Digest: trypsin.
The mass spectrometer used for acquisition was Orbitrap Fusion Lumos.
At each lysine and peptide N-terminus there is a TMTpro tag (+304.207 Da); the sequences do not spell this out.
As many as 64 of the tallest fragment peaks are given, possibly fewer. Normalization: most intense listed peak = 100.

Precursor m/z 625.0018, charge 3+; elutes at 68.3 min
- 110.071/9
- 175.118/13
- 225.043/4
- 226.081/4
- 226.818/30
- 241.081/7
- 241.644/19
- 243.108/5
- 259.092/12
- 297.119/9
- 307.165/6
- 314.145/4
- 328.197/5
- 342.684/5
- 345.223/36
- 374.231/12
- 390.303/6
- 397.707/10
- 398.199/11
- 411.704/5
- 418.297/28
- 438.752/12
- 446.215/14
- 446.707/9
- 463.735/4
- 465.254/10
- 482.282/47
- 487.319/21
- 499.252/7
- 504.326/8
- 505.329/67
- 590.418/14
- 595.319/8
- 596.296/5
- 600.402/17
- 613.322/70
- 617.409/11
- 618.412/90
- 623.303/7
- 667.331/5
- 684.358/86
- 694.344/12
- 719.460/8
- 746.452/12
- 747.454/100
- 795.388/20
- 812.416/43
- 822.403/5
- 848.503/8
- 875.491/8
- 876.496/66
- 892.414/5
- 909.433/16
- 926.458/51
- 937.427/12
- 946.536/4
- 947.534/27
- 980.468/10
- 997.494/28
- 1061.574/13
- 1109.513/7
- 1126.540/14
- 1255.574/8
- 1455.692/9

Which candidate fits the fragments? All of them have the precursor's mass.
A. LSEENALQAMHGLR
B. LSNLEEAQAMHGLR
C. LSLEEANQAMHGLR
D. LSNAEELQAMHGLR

C

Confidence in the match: 99%
Matched peaks: 110.071 -> immonium H, 175.118 -> y1, 241.081 -> internal EE-H2O, 241.644 -> y4++, 243.108 -> internal NQ, 259.092 -> internal EE, 307.165 -> y5++, 314.145 -> internal ANQ, 328.197 -> y3-NH3, 342.684 -> y6++, 345.223 -> y3, 390.303 -> a1, 398.199 -> y7-NH3++, 418.297 -> b1, 463.735 -> y8++, 465.254 -> y4-NH3, 482.282 -> y4, 487.319 -> b2-H2O, 499.252 -> y9++, 505.329 -> b2, 590.418 -> a3, 596.296 -> y5-NH3, 600.402 -> b3-H2O, 613.322 -> y5, 618.412 -> b3, 667.331 -> y6-NH3, 684.358 -> y6, 719.460 -> a4, 747.454 -> b4, 795.388 -> y7-NH3, 812.416 -> y7, 848.503 -> a5, 876.496 -> b5, 909.433 -> y8-NH3, 926.458 -> y8, 947.534 -> b6, 980.468 -> y9-NH3, 997.494 -> y9, 1061.574 -> b7, 1109.513 -> y10-NH3, 1126.540 -> y10, 1255.574 -> y11, 1455.692 -> y13